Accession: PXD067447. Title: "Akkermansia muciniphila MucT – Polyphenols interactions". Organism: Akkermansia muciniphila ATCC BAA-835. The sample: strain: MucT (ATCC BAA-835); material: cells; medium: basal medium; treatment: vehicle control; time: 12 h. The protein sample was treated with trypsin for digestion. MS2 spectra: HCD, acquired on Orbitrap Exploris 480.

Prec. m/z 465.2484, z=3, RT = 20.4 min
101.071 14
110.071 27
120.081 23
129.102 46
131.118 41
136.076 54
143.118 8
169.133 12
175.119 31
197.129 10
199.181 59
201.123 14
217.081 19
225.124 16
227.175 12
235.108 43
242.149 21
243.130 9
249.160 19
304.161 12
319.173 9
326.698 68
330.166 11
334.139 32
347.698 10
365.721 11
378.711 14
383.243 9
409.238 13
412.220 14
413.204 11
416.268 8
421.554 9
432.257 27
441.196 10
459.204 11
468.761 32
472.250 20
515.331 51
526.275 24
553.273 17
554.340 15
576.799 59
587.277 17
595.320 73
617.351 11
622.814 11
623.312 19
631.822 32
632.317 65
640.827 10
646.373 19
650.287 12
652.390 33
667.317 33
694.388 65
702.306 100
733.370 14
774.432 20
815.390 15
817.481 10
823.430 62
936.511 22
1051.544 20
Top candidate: LQTDLEVYKER
Reliability: 99%
Alternative assignments: none close
Modifications: none
Mass error: -1.1 ppm
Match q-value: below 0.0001
Organism: Akkermansia muciniphila
Neutral mass: 1392.723 Da
Order taken from the database: none
Assigned peaks: 595.320 -> y4, 632.317 -> y10-NH3 2+, 694.388 -> y5, 823.430 -> y6, 576.799 -> y9 2+, 136.076 -> imm. Y, 631.822 -> y10-H2O 2+, 468.761 -> y7 2+, 175.119 -> y1, 432.257 -> y3, 526.275 -> y8 2+, 936.511 -> y7, 242.149 -> b2, 1051.544 -> y8, 217.081 -> int TD, 225.124 -> b2-NH3, 101.071 -> imm. Q, 412.220 -> y6 2+, 304.161 -> y2, 330.166 -> int TDL, 441.196 -> b4-NH3, 347.698 -> y5 2+, 640.827 -> y10 2+